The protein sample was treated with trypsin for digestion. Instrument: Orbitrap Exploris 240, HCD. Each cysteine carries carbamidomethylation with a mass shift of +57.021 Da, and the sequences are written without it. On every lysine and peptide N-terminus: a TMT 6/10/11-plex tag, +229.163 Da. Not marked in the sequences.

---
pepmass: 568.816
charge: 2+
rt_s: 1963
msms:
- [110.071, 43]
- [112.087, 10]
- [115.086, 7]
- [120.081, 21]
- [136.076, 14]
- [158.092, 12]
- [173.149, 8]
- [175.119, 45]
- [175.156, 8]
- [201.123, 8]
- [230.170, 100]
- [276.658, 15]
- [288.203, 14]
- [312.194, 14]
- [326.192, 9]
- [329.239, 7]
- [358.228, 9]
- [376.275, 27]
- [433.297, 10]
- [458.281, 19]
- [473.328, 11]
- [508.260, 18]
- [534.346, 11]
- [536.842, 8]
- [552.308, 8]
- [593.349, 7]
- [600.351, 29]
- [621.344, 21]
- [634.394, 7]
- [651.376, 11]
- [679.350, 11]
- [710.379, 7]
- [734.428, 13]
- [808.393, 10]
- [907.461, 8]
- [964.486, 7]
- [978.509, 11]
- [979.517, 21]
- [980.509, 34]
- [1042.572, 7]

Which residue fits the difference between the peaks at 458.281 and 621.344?
Gap 163.063: tyrosine (Y), residue mass 163.063.

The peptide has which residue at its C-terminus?
R, arginine.

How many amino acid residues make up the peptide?
7 residues in total.

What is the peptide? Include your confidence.
VEYLNNR, confident, 99%

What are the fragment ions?
112.087	imm R-NH3
136.076	imm Y
158.092	y1-NH3
175.119	y1
230.170	tag ion
329.239	b1
458.281	b2
593.349	a3
621.344	b3
679.350	y5
734.428	b4
808.393	y6

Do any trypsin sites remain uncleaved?
Missed cleavages: none.